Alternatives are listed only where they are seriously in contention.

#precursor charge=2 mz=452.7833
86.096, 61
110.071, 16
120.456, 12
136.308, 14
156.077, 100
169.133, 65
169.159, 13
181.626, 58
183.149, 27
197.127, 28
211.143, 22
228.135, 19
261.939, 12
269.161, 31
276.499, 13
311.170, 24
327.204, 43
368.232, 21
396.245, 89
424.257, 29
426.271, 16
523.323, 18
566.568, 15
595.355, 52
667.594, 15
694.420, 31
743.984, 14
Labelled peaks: y1 +H = 156.077; y2 +L = 269.161; y3 +V = 368.232; y5 +NI = 595.355; y6 +V = 694.420; y7++ +P = 396.245; b2 +LP = 211.143; b4 +VN = 424.257; a2 = 183.149; internal PV-CO = 169.133; internal PV = 197.127; internal NI = 228.135; internal PVN = 311.170; internal VNI = 327.204; internal VNIV = 426.271; internal PVNIV = 523.323; imm. L/I = 86.096; imm. H = 110.071
Match: LPVNIVLH [0.99]
Calculated monoisotopic mass: 903.5542 Da | Matched intensity: 81% | Bond coverage: 7 of 7 | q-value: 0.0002

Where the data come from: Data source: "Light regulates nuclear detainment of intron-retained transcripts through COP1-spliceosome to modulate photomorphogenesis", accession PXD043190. The sample material stems from Arabidopsis thaliana. The sample: genotype: DCS2 overexpression (YFP tag); treatment: immunoprecipitation bait DCS2 (YFP tag). Digest: trypsin. Instrument and fragmentation method: Orbitrap Fusion, HCD.